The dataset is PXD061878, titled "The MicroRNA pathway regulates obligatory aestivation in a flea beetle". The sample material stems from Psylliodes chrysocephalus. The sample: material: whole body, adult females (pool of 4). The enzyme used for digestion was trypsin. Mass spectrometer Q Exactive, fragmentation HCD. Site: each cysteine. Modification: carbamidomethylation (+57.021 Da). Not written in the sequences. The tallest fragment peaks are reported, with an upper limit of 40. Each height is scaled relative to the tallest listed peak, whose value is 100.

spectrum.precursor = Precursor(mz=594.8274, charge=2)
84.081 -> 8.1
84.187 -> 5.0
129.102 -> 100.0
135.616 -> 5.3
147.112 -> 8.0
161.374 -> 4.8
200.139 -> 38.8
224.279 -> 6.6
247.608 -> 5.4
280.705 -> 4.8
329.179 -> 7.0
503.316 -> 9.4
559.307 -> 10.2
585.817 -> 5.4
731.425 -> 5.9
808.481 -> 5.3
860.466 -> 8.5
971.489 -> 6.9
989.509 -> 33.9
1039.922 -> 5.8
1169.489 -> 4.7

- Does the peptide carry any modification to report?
  The answer is no.

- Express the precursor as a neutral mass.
  1187.640 Da; that is (m/z − 1.00728) times 2.

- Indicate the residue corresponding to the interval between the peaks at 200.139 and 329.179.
  The gap is 129.040, which matches glutamate (E), residue mass 129.043.

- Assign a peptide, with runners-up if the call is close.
  AKEELDKVEK - 0.99

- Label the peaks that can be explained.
  y1 (147.112), y4 (503.316), y6 (731.425), y7 (860.466), y8 (989.509), y9++ (559.307), b2 (200.139), b3 (329.179), y1-H2O (129.102), precursor-H2O++ (585.817), immonium K-NH3 (84.081)

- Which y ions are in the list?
  y1, y4, y6, y7, y8 and y9.